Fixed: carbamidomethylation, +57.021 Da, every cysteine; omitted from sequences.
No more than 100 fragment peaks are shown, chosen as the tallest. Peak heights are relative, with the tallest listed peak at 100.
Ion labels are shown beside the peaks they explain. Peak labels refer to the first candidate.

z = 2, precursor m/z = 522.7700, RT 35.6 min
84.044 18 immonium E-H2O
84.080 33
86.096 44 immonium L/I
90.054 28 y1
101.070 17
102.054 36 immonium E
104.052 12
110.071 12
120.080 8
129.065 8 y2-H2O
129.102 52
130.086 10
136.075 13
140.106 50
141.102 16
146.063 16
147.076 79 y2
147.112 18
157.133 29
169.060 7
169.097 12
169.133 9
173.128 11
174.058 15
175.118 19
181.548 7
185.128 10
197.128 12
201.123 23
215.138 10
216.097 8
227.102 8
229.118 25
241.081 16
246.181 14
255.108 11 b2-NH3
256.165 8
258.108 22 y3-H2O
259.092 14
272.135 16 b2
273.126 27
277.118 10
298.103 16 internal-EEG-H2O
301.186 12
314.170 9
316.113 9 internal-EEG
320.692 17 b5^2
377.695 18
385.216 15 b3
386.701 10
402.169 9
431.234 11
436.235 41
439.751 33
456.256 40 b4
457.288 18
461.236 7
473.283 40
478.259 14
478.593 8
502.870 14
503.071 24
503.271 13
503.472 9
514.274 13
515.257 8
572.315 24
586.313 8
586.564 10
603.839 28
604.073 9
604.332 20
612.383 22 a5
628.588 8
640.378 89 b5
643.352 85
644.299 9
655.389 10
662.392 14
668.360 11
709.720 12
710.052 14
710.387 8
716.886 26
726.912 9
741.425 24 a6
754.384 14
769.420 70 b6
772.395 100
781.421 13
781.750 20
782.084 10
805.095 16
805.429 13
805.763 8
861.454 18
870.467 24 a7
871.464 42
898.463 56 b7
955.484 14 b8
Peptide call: DRIAK(+56.03)EEGA
Reliability: 90%
Other contenders: nothing close
PTMs: propionylation on K5; Formula: C43H73N13O17; Theoretical neutral mass: 1043.5247 Da; Error: +0.7 ppm; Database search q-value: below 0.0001; Source protein: Large ribosomal subunit protein uL3 (RPL3, P39023); Protein positions: 395-403; Observed mass: 1043.525 Da

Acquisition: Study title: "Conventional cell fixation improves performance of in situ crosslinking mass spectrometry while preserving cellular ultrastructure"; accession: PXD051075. The study covers Escherichia coli and Homo sapiens. Conditions of this sample: strain: A549; material: cells; treatment: no fixation; dose: 1 mM labeling reagent; time: 30 min labeling; medium: Ham's F-12K with 10% FBS. The digestion used trypsin. These are HCD spectra acquired on Orbitrap Eclipse.